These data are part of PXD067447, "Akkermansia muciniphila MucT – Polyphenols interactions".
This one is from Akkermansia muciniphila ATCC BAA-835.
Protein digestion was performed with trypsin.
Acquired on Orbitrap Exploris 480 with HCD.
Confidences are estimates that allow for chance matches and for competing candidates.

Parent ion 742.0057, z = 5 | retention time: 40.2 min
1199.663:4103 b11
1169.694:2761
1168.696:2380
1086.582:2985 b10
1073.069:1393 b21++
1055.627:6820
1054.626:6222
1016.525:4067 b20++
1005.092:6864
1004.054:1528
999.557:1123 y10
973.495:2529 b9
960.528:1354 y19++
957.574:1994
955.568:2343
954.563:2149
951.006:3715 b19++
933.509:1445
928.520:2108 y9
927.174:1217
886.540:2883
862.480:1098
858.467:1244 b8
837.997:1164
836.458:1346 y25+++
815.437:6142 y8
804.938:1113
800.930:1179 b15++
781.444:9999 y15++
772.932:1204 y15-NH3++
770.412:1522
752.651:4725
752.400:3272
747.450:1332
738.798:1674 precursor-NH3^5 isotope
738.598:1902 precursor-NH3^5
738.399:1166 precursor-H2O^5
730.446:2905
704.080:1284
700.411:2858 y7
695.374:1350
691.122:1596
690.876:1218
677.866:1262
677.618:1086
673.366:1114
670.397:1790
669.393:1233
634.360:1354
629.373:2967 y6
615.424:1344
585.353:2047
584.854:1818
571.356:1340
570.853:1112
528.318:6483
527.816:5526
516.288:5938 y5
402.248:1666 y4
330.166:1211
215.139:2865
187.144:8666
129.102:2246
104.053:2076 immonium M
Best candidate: SVTRTEALDLIKDGTVSGGMIPKIHSAIDALNAGVR (confidence 90%)
Modifications: none
Calculated monoisotopic mass: 3704.9883 Da
Error: +1.0 ppm
Matched intensity: 38%
Bonds covered: 16 of 35
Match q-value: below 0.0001
From protein: Acetylglutamate kinase (argB, B2URE3)
Position in protein: 230-265
Taxon: Akkermansia muciniphila
Precursor neutral mass: 3704.992 Da
Likely also present: TIDELKKLNLPAGVDITIRI (3+), giving b2 215.139, b3 330.166, y6 730.446, y8 886.540, y9 957.574, y10 1054.626, b10 1168.696